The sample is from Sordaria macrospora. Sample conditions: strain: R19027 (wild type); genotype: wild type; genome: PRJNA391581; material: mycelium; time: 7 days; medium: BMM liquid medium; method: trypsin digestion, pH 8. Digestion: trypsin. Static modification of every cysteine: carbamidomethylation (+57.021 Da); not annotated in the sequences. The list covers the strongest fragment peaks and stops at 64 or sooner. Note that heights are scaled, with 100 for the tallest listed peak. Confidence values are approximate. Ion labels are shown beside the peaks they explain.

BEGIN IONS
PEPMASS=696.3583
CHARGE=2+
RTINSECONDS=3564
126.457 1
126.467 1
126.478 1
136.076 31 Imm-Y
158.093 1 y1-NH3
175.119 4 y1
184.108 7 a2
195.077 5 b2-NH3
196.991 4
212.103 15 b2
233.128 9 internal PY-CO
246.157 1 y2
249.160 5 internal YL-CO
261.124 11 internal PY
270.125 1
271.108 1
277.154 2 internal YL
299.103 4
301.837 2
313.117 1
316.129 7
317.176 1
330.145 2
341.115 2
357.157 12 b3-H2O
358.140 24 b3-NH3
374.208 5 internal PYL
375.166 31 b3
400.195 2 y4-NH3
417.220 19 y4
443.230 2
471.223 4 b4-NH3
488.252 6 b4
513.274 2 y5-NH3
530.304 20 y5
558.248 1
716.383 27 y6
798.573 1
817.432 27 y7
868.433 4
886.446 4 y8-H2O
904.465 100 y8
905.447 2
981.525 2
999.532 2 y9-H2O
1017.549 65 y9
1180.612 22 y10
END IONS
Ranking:
- NPYLSTWLGNAR (prob. 99%)
Precursor error: +1.9 ppm
Explained intensity: 92%
Protein match: Glutaminase A (SMACR_02525, A0A8S8ZQD4)
Position in protein: 28-39
Order not fixed by the main ion series: N1-P2, G9-N10